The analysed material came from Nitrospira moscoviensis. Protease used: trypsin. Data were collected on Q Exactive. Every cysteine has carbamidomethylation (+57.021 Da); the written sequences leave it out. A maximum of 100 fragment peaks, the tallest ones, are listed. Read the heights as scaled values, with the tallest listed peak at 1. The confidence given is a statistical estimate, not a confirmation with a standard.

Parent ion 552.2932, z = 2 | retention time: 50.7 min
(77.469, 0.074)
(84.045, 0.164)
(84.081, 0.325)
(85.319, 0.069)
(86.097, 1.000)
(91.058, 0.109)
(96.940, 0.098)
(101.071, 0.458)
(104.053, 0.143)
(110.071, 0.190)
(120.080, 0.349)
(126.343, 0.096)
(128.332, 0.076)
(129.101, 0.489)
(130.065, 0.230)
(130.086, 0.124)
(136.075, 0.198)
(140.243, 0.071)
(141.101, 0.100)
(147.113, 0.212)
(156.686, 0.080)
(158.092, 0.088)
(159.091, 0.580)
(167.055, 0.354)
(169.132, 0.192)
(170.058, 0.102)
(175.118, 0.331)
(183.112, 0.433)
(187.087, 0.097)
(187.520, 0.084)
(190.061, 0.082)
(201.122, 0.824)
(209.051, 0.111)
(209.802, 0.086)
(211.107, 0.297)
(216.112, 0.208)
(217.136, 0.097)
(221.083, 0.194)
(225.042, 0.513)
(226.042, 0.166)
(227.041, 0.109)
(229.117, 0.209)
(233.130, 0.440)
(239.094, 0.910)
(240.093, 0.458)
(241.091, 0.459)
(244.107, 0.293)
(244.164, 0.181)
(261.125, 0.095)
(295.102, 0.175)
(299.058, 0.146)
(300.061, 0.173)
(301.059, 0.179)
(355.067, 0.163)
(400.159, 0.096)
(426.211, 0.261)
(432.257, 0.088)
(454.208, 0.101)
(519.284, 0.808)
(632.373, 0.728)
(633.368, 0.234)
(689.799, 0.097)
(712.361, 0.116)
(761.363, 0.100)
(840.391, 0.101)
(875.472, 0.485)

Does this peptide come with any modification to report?
No reportable modification.

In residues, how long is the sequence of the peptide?
10 residues in total.

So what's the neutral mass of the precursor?
Result 1102.572 Da; calc: (m/z − 1.00728) × 2.

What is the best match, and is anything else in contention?
EVGWISSAVR (0.99)

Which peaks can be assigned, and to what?
175.118: y1
432.257: y4
519.284: y5
632.373: y6
875.472: y8
229.117: b2
158.092: y1-NH3
211.107: b2-H2O
454.208: b4-H2O
201.122: a2
84.045: imm(E-H2O)
86.097: imm(L/I)
159.091: imm(W)